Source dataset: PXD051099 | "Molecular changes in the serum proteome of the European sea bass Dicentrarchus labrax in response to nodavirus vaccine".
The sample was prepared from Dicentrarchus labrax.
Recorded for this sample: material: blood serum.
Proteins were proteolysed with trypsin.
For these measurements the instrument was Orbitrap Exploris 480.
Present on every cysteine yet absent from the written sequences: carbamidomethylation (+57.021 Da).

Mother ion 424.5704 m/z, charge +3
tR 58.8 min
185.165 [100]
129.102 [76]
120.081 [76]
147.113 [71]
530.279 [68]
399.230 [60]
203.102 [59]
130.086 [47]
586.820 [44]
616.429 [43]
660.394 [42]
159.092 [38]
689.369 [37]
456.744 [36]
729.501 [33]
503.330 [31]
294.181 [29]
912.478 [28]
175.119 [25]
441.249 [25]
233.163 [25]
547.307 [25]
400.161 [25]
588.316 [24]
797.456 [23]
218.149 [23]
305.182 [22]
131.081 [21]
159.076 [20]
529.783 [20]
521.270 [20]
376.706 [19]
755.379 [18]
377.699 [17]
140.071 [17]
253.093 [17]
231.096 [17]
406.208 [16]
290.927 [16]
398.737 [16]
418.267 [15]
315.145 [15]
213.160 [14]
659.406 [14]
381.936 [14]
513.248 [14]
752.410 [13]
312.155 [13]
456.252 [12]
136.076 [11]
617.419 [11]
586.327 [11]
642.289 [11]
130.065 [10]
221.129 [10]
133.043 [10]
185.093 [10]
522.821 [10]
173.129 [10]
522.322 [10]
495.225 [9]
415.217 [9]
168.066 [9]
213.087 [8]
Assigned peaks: [(147.113, "y1 +K"), (218.149, "y2 +A"), (305.182, "y3 +S"), (418.267, "y4 +L"), (547.307, "y5 +Q[Deamidated]"), (660.394, "y6 +L"), (797.456, "y7 +H"), (399.230, "y7²⁺"), (912.478, "y8 +D"), (456.744, "y8²⁺"), (530.279, "y9²⁺ +F"), (586.820, "y10²⁺ +L"), (213.160, "b2 +VL"), (129.102, "y1-H2O"), (130.086, "y1-NH3"), (521.270, "y9-H2O²⁺"), (185.165, "a2"), (131.081, "int SA-CO"), (159.076, "int SA"), (253.093, "int DH"), (400.161, "int FDH"), (513.248, "int LFDH"), (120.081, "imm. F")]
Proposed sequence: VLFDHLQ[Deamidated]LSAK (very strong)
Monoisotopic mass: 1270.6921 Da
Explained intensity: 54%
Bonds covered: 10 of 10
Order taken from the database: none